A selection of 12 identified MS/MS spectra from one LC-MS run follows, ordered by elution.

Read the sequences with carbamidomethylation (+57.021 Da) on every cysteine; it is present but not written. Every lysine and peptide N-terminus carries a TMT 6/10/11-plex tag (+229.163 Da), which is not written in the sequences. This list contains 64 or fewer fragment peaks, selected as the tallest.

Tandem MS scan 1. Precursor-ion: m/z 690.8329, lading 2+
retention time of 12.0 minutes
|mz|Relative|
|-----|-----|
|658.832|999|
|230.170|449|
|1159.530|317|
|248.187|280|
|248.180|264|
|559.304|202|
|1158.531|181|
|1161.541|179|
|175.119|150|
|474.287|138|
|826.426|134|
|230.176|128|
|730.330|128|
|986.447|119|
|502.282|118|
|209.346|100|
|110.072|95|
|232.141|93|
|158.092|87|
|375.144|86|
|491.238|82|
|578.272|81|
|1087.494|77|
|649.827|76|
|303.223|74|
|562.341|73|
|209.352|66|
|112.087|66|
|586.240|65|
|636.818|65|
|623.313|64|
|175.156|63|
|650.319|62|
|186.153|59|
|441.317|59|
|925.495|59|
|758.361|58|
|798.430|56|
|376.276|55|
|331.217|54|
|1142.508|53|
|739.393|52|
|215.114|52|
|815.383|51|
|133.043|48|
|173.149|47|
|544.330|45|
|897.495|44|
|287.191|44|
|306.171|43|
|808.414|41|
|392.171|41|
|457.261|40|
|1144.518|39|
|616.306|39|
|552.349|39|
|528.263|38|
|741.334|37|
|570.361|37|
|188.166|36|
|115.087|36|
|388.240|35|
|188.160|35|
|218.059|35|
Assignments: 175.119 is y1 +R, 232.141 is y2 +G, 392.171 is y3 +C, 491.238 is y4 +V, 578.272 is y5 +S, 331.217 is b1 +T, 388.240 is b2 +G, 502.282 is b3 +N, 559.304 is b4 +G, 158.092 is y1-NH3, 215.114 is y2-NH3, 375.144 is y3-NH3, 758.361 is y7-CH4SO, 815.383 is y8-CH4SO, 986.447 is y10-CH4SO, 739.393 is b6-CH4SO, 826.426 is b7-CH4SO, 925.495 is b8-CH4SO, 303.223 is a1, 474.287 is a3, 658.832 is p-CH4SO++, 112.087 is immonium R-NH3, 133.043 is immonium C(cam), 230.170 is intact tag
Best candidate: TGNGPM(ox)SVCGR 0.99
Modified residues: oxidation on M6
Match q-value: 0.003
Protein: Double-stranded RNA-binding protein Staufen homolog 1 (STAU1, O95793)
Protein positions: 566-576

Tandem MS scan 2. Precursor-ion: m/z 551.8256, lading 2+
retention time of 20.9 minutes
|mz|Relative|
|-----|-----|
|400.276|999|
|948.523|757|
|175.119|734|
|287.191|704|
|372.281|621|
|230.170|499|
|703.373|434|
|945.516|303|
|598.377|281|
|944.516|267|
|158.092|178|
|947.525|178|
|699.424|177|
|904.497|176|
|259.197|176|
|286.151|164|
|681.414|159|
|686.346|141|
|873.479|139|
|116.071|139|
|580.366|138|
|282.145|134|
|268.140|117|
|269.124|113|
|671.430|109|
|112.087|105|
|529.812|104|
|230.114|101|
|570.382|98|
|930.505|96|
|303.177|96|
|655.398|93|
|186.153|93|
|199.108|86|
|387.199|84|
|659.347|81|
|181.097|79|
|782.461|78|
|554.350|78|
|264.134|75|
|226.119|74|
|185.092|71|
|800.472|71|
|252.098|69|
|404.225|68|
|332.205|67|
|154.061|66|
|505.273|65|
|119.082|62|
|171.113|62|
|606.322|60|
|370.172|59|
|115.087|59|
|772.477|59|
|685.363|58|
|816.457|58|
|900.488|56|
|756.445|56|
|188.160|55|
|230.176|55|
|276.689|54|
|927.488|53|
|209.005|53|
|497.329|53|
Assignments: 175.119 is y1 +R, 303.177 is y2 +Q, 404.225 is y3 +T, 505.273 is y4 +T, 606.322 is y5 +T, 703.373 is y6 +P, 816.457 is y7 +L, 287.191 is b1 +G, 400.276 is b2 +L, 497.329 is b3 +P, 598.377 is b4 +T, 699.424 is b5 +T, 800.472 is b6 +T, 158.092 is y1-NH3, 286.151 is y2-NH3, 387.199 is y3-NH3, 685.363 is y6-H2O, 686.346 is y6-NH3, 580.366 is b4-H2O, 681.414 is b5-H2O, 782.461 is b6-H2O, 259.197 is a1, 372.281 is a2, 570.382 is a4, 671.430 is a5, 772.477 is a6, 171.113 is internal-PT-CO, 181.097 is internal-PT-H2O, 199.108 is internal-PT, 230.114 is internal-TQ, 112.087 is immonium R-NH3, 230.170 is intact tag
Best candidate: GLPTTTQR 0.99
Modified residues: only the fixed ones
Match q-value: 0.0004

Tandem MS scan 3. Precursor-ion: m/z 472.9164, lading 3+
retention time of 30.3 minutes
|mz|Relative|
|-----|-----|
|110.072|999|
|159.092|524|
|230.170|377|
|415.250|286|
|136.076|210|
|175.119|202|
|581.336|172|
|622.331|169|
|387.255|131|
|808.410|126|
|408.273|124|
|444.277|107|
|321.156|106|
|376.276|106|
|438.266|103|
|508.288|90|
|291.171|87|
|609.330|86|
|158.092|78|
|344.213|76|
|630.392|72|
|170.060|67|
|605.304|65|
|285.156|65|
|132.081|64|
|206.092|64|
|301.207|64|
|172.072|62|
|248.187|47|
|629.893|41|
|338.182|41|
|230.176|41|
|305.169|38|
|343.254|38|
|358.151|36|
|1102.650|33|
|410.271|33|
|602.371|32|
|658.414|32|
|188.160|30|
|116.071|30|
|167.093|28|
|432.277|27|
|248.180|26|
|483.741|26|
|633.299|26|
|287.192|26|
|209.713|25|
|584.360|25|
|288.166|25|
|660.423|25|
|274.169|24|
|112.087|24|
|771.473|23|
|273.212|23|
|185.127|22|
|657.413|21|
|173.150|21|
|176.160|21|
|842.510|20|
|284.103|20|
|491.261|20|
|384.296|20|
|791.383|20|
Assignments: 175.119 is y1 +R, 338.182 is y2 +Y, 508.288 is y4 +GL, 622.331 is y5 +N, 808.410 is y6 +W, 287.192 is b1 +G, 344.213 is b2 +G, 415.250 is b3 +A, 609.330 is b5 +GH, 305.169 is b5++, 483.741 is b8++ +WNG, 158.092 is y1-NH3, 321.156 is y2-NH3, 491.261 is y4-NH3, 605.304 is y5-NH3, 791.383 is y6-NH3, 387.255 is a3, 581.336 is a5, 172.072 is internal-NG, 285.156 is internal-NGL, 358.151 is internal-WNG, 110.072 is immonium H, 112.087 is immonium R-NH3, 136.076 is immonium Y, 159.092 is immonium W, 230.170 is intact tag
Best candidate: GGAGHWNGLYR 0.99
Modified residues: only the fixed ones
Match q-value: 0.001
Protein: Inositol 1,4,5-trisphosphate-gated calcium channel ITPR3 (ITPR3, Q14573)
Protein positions: 295-305

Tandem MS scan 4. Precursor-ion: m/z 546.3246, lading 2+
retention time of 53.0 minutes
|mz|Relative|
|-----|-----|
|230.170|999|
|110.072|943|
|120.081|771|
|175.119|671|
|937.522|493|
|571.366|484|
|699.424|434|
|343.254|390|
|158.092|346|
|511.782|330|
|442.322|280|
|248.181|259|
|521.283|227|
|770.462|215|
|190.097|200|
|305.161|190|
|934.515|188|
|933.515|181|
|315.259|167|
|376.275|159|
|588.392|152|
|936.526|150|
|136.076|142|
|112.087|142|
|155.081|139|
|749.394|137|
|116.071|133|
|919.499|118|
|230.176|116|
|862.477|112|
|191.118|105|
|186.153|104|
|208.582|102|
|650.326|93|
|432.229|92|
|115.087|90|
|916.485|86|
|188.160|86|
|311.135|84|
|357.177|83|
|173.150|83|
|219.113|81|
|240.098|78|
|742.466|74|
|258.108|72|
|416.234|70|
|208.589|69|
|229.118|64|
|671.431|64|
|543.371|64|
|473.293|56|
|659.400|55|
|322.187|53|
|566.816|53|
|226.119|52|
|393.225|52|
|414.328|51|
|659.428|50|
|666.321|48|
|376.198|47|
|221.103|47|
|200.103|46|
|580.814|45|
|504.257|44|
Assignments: 175.119 is y1 +R, 322.187 is y2 +F, 393.225 is y3 +A, 521.283 is y4 +Q, 650.326 is y5 +E, 749.394 is y6 +V, 343.254 is b1 +L, 442.322 is b2 +V, 571.366 is b3 +E, 699.424 is b4 +Q, 770.462 is b5 +A, 158.092 is y1-NH3, 305.161 is y2-NH3, 376.198 is y3-NH3, 504.257 is y4-NH3, 315.259 is a1, 414.328 is a2, 543.371 is a3, 671.431 is a4, 742.466 is a5, 191.118 is internal-AF-CO, 200.103 is internal-QA, 219.113 is internal-AF, 229.118 is internal-VE, 240.098 is internal-EQ-H2O, 258.108 is internal-EQ, 357.177 is internal-VEQ, 112.087 is immonium R-NH3, 120.081 is immonium F, 230.170 is intact tag
Best candidate: LVEQAFR 0.99
Modified residues: only the fixed ones
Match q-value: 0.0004

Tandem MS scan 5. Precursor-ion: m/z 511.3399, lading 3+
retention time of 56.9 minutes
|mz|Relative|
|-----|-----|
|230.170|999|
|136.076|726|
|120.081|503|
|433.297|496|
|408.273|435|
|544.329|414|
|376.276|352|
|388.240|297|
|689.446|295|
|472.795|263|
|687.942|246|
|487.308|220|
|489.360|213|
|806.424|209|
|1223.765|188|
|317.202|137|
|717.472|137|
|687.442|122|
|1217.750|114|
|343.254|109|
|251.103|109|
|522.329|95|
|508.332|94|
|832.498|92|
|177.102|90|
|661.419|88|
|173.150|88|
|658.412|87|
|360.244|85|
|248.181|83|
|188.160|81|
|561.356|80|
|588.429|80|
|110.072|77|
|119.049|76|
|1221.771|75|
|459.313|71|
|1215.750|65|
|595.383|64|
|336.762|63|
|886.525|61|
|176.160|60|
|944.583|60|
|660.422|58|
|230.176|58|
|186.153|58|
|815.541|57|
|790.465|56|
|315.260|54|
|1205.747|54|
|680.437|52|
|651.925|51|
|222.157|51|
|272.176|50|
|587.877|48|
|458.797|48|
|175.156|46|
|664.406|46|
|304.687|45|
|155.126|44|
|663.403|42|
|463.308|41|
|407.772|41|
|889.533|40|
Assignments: 376.276 is y1 +K, 489.360 is y2 +L, 588.429 is y3 +V, 717.472 is y4 +E, 832.498 is y5 +D, 595.383 is y6++ +K, 343.254 is b1 +L, 815.541 is b3 +KD, 408.273 is b3++, 944.583 is b4 +E, 472.795 is b4++, 522.329 is b5++ +V, 315.260 is a1, 230.170 is intact tag
Best candidate: LKDEVLK 0.99
Modified residues: only the fixed ones
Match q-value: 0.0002
Likely co-fragmented peptide: SAVGFDYQGK/3 at m/z 510.62, with 388.240 is b2, 433.297 is y2, 487.308 is b3, 544.329 is b4, 561.356 is y3, 806.424 is b6

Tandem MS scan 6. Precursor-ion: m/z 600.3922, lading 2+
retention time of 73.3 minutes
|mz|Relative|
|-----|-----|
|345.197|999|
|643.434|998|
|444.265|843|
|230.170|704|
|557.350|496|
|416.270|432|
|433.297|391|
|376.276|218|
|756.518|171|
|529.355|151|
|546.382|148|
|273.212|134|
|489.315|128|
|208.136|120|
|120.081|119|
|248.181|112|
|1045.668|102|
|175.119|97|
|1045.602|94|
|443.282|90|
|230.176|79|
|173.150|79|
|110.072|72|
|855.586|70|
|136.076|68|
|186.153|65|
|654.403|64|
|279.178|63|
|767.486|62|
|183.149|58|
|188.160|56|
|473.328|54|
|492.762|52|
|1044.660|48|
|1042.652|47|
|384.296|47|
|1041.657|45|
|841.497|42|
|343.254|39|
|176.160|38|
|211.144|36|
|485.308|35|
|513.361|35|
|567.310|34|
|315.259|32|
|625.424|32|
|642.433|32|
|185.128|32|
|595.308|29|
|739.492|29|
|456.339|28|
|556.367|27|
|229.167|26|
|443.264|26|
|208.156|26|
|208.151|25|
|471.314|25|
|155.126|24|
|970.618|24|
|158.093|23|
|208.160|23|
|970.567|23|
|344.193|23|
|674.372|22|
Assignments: 376.276 is y1 +K, 433.297 is y2 +G, 546.382 is y3 +L, 643.434 is y4 +P, 756.518 is y5 +L, 855.586 is y6 +V, 345.197 is b1 +D, 444.265 is b2 +V, 557.350 is b3 +L, 654.403 is b4 +P, 767.486 is b5 +L, 625.424 is y4-H2O, 739.492 is y5-NH3, 416.270 is a2, 529.355 is a3, 183.149 is internal-LP-CO, 211.144 is internal-LP, 230.170 is intact tag
Best candidate: DVLPLGK 0.99
Modified residues: only the fixed ones
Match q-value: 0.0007
Protein: Mini-chromosome maintenance complex-binding protein (MCMBP, Q9BTE3)
Protein positions: 382-388

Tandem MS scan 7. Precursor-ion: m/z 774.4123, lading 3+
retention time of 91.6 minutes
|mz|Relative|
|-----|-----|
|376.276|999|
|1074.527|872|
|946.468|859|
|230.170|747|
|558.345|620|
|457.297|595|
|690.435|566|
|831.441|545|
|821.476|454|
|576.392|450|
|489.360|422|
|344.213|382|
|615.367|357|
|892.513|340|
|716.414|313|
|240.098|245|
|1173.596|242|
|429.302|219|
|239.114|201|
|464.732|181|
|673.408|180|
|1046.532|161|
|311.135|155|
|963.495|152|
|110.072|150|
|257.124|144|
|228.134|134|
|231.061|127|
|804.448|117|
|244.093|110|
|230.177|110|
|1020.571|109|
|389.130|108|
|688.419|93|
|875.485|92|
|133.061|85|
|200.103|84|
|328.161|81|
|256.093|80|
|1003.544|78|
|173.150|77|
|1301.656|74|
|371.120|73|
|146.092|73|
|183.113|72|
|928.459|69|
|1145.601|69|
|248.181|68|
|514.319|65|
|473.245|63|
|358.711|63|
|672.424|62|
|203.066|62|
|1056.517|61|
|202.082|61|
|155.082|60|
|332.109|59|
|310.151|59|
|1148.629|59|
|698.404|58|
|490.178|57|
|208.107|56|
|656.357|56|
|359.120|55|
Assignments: 376.276 is y1 +K, 489.360 is y2 +L, 576.392 is y3 +S, 690.435 is y4 +N, 821.476 is y5 +M, 892.513 is y6 +A, 1020.571 is y7 +Q, 1148.629 is y8 +Q, 344.213 is b1 +N, 457.297 is b2 +I, 558.345 is b3 +T, 615.367 is b4 +G, 716.414 is b5 +T, 831.441 is b6 +D, 946.468 is b7 +D, 1074.527 is b8 +Q, 1173.596 is b9 +V, 1301.656 is b10 +Q, 672.424 is y4-H2O, 673.408 is y4-NH3, 804.448 is y5-NH3, 875.485 is y6-NH3, 1003.544 is y7-NH3, 698.404 is b5-H2O, 928.459 is b7-H2O, 1056.517 is b8-H2O, 429.302 is a2, 688.419 is a5, 1046.532 is a8, 1145.601 is a9, 200.103 is internal-QA, 202.082 is internal-NS, 203.066 is internal-DD-CO, 228.134 is internal-QV, 231.061 is internal-DD, 244.093 is internal-DQ, 257.124 is internal-QQ, 328.161 is internal-QQA, 332.109 is internal-TDD, 359.120 is internal-DDQ, 389.130 is internal-GTDD, 230.170 is intact tag
Best candidate: NITGTDDQVQQAMNSLK 0.99
Modified residues: only the fixed ones
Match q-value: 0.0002
Protein: Pseudouridylate synthase 7 homolog (PUS7, Q96PZ0)
Protein positions: 351-367

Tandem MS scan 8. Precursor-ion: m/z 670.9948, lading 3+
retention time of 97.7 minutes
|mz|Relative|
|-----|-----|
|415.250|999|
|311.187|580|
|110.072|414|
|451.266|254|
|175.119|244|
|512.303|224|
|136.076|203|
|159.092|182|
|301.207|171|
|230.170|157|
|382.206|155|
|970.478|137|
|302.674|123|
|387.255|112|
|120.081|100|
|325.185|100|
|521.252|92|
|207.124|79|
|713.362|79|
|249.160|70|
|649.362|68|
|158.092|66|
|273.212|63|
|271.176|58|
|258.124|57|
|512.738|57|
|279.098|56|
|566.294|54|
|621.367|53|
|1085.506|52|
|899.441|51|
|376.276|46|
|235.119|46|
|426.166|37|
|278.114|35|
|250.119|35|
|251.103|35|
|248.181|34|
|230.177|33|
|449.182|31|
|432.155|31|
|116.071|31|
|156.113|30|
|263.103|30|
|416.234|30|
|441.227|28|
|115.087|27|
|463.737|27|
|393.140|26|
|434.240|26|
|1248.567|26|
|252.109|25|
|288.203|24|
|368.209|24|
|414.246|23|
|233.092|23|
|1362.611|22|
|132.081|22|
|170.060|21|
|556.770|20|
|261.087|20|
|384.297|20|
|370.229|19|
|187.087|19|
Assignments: 175.119 is y1 +R, 288.203 is y2 +L, 451.266 is y3 +Y, 566.294 is y4 +D, 713.362 is y5 +F, 899.441 is y6 +W, 970.478 is y7 +A, 1085.506 is y8 +D, 1248.567 is y9 +Y, 1362.611 is y10 +N, 301.207 is b1 +A, 415.250 is b2 +N, 512.303 is b3 +P, 649.362 is b4 +H, 325.185 is b4++, 382.206 is b5++ +N, 463.737 is b6++ +Y, 521.252 is b7++ +D, 556.770 is b8++ +A, 158.092 is y1-NH3, 271.176 is y2-NH3, 434.240 is y3-NH3, 512.738 is b7-NH3++, 273.212 is a1, 387.255 is a2, 621.367 is a4, 207.124 is internal-PH-CO, 235.119 is internal-PH, 250.119 is internal-NY-CO, 251.103 is internal-YD-CO, 252.109 is internal-HN, 258.124 is internal-AW, 263.103 is internal-FD, 278.114 is internal-NY, 279.098 is internal-YD, 393.140 is internal-NYD, 426.166 is internal-FDY, 449.182 is internal-WFD, 110.072 is immonium H, 120.081 is immonium F, 136.076 is immonium Y, 159.092 is immonium W, 230.170 is intact tag
Best candidate: ANPHNYDAWFDYLR 0.99
Modified residues: only the fixed ones
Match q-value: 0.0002
Protein: Crooked neck-like protein 1 (CRNKL1, Q9BZJ0)
Protein positions: 486-499

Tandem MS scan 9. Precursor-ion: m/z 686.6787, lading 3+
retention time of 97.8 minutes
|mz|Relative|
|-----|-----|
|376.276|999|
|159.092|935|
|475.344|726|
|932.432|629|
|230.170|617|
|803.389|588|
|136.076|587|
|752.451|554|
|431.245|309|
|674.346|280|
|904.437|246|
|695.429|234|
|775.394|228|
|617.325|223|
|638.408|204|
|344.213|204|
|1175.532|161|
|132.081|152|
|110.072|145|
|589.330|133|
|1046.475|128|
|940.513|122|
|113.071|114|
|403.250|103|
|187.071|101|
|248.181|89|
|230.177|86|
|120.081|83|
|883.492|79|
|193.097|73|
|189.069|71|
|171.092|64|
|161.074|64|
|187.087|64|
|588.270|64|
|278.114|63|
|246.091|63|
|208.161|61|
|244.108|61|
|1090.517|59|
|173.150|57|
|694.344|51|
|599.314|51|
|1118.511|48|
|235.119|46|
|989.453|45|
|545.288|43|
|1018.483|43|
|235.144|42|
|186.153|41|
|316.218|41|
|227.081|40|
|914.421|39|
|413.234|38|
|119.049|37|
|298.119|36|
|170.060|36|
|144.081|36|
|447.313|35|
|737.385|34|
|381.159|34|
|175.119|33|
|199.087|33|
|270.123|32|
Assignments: 376.276 is y1 +K, 475.344 is y2 +V, 638.408 is y3 +Y, 695.429 is y4 +G, 752.451 is y5 +G, 883.492 is y6 +M, 940.513 is y7 +G, 344.213 is b1 +N, 431.245 is b2 +S, 617.325 is b3 +W, 674.346 is b4 +G, 803.389 is b5 +E, 932.432 is b6 +E, 1118.511 is b7 +W, 1175.532 is b8 +G, 413.234 is b2-H2O, 599.314 is b3-H2O, 914.421 is b6-H2O, 316.218 is a1, 403.250 is a2, 589.330 is a3, 775.394 is a5, 904.437 is a6, 1090.517 is a7, 161.074 is internal-GM-CO, 187.071 is internal-GE, 189.069 is internal-GM, 244.108 is internal-WG, 246.091 is internal-GMG, 278.114 is internal-GGY, 136.076 is immonium Y, 159.092 is immonium W, 230.170 is intact tag
Best candidate: NSWGEEWGMGGYVK 0.99
Modified residues: only the fixed ones
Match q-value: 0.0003
Protein: Procathepsin L (CTSL, P07711)
Protein positions: 300-313

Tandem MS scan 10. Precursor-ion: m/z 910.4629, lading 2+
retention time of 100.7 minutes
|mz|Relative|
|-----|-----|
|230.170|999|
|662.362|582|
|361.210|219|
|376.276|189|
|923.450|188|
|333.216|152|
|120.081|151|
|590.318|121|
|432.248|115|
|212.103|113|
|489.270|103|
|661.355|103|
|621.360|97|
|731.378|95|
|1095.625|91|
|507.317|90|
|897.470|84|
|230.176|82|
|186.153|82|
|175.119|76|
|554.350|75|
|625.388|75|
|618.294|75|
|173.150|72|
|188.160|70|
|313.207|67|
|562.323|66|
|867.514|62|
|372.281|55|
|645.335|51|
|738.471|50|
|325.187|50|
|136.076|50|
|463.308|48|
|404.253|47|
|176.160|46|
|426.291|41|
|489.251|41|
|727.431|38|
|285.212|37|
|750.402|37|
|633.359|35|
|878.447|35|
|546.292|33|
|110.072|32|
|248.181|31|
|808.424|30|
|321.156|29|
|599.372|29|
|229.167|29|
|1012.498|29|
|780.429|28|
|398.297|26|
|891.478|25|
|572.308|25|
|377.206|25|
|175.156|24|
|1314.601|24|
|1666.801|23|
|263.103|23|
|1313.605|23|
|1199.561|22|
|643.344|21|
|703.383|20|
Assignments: 376.276 is y1 +K, 507.317 is y2 +M, 621.360 is y3 +N, 750.402 is y4 +E, 897.470 is y5 +F, 1012.498 is y6 +D, 361.210 is b1 +M, 432.248 is b2 +A, 489.270 is b3 +G, 590.318 is b4 +T, 661.355 is b5 +A, 808.424 is b6 +F, 923.450 is b7 +D, 1199.561 is b9 +FE, 1313.605 is b10 +N, 572.308 is b4-H2O, 643.344 is b5-H2O, 333.216 is a1, 404.253 is a2, 562.323 is a4, 633.359 is a5, 780.429 is a6, 120.081 is immonium F, 230.170 is intact tag, 1314.601 is b10 iso1
Best candidate: MAGTAFDFENMK 0.99
Modified residues: only the fixed ones
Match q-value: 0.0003
Protein: Rab GDP dissociation inhibitor alpha (GDI1, P31150)
Protein positions: 424-435

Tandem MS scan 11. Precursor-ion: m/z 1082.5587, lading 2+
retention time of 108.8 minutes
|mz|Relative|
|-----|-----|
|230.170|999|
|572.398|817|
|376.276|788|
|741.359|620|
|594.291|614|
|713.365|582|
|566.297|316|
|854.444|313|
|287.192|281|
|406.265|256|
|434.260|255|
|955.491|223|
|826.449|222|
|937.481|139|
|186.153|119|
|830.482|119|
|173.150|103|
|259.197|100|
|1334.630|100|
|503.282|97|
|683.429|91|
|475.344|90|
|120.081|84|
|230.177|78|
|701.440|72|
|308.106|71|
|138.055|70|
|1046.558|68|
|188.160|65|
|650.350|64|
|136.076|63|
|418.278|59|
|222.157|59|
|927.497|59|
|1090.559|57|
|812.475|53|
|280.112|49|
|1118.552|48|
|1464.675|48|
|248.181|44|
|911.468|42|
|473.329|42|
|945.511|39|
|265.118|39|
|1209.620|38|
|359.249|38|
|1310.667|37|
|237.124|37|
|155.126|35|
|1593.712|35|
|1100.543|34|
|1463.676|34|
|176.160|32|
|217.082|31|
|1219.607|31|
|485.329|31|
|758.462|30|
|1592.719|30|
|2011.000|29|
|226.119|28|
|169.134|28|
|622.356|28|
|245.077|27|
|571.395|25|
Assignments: 376.276 is y1 +K, 475.344 is y2 +V, 572.398 is y3 +P, 701.440 is y4 +E, 830.482 is y5 +E, 945.511 is y6 +D, 1046.558 is y7 +T, 1209.620 is y8 +Y, 1310.667 is y9 +T, 287.192 is b1 +G, 434.260 is b2 +F, 594.291 is b3 +C, 741.359 is b4 +F, 854.444 is b5 +I, 955.491 is b6 +T, 1118.552 is b7 +Y, 1219.607 is b8 +T, 1334.630 is b9 +D, 1463.676 is b10 +E, 1592.719 is b11 +E, 359.249 is y1-NH3, 683.429 is y4-H2O, 812.475 is y5-H2O, 927.497 is y6-H2O, 937.481 is b6-H2O, 1100.543 is b7-H2O, 259.197 is a1, 406.265 is a2, 566.297 is a3, 713.365 is a4, 826.449 is a5, 1090.559 is a7, 217.082 is internal-TD, 237.124 is internal-TY-CO, 245.077 is internal-DE, 265.118 is internal-TY, 280.112 is internal-FC-CO, 308.106 is internal-FC, 120.081 is immonium F, 136.076 is immonium Y, 230.170 is intact tag, 1464.675 is b10 iso1, 1593.712 is b11 iso1
Best candidate: GFCFITYTDEEPVK 0.99
Modified residues: only the fixed ones
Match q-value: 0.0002
Protein: Heterogeneous nuclear ribonucleoprotein D-like (HNRNPDL, O14979)
Protein positions: 275-288

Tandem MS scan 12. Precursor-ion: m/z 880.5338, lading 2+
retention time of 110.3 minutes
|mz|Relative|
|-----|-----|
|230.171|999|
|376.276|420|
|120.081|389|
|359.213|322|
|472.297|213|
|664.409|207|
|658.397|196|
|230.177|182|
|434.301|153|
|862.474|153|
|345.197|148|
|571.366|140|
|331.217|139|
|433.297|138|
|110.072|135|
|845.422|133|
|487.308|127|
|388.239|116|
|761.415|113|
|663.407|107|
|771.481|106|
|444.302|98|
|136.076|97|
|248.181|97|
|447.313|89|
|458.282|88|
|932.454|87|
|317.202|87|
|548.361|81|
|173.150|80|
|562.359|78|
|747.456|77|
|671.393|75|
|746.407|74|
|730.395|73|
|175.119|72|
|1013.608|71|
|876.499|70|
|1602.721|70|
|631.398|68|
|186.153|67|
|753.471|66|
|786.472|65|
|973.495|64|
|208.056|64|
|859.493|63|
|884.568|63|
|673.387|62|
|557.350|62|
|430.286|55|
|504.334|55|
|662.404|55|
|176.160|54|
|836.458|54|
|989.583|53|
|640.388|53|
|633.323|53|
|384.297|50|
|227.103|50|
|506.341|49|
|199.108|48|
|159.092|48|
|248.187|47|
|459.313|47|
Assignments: 376.276 is y1 +K, 447.313 is y2 +A, 548.361 is y3 +T, 747.456 is y5 +AQ, 876.499 is y6 +E, 989.583 is y7 +I, 359.213 is b1 +E, 472.297 is b2 +I, 571.366 is b3 +V, 658.397 is b4 +S, 771.481 is b5 +L, 884.568 is b6 +I, 1013.608 is b7 +E, 430.286 is y2-NH3, 640.388 is b4-H2O, 753.471 is b5-H2O, 331.217 is a1, 444.302 is a2, 230.171 is intact tag
Best candidate: EIVSLIEAQTAK 0.99
Modified residues: only the fixed ones
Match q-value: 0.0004
Protein: Pre-mRNA cleavage complex 2 protein Pcf11 (PCF11, O94913)
Protein positions: 53-64
Likely co-fragmented peptide: NGMTLLM(ox)MGSADALPEEPSAK/3 at m/z 879.79, with 631.398 is y4, 633.323 is b4, 746.407 is b5, 859.493 is b6

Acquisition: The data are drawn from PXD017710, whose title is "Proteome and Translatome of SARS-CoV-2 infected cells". Sample origin: Homo sapiens. Sample conditions: run type: fraction series; material: cells; fraction: 5. The proteins were cleaved with trypsin. The fragmentation method was HCD, and the measurements were made on Q Exactive HF.